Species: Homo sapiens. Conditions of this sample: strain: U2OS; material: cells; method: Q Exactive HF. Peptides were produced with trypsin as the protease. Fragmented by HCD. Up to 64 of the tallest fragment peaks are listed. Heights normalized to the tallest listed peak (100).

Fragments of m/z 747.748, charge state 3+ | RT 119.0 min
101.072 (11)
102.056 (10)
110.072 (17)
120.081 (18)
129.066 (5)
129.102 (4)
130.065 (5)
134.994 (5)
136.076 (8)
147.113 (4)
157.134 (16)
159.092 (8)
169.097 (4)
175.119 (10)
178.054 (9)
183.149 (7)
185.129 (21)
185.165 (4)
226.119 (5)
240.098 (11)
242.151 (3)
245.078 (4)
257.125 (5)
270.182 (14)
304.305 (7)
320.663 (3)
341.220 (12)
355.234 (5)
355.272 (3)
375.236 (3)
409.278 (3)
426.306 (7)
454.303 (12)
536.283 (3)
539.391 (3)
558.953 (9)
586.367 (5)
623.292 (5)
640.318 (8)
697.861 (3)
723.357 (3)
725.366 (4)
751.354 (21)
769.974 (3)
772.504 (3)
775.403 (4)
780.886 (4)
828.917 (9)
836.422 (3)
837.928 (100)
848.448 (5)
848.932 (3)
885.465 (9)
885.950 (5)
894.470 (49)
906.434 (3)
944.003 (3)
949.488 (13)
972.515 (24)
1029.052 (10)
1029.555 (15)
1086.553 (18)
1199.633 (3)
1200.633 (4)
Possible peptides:
* LALGVLPQSYIHTSASLDISR | 0.99
Mods: none; Calculated mass: 2240.2165 Da; Explained intensity: 68%; Backbone bonds with an ion: 12 of 20; Neutral mass: 2240.222 Da; Order taken from the database: L1-A2, P7-Q8, S9-Y10, S14-D18, I19-S20
Assignments: y1 = 175.119; y3 = 375.236; y8 = 848.448; y9 = 949.488; y10 = 1086.553; y11 = 1199.633; y13(2+) = 725.366; y15(2+) = 837.928; y16(2+) = 894.470; y17(2+) = 944.003; y18(2+) = 972.515; y19(2+) = 1029.052; b2 = 185.129; b4 = 355.234; b5 = 454.303; y14-17(2+) = 780.886; y15-18(2+) = 828.917; y16-18(2+) = 885.465; y16-17(2+) = 885.950; a2 = 157.134; a5 = 426.306; PQ internal = 226.119; ALG internal = 242.151; LGV internal = 270.182; ALGV internal = 341.220; immonium Q = 101.072; immonium H = 110.072; immonium Y = 136.076; y19(2+) M+1 = 1029.555; y11 M+1 = 1200.633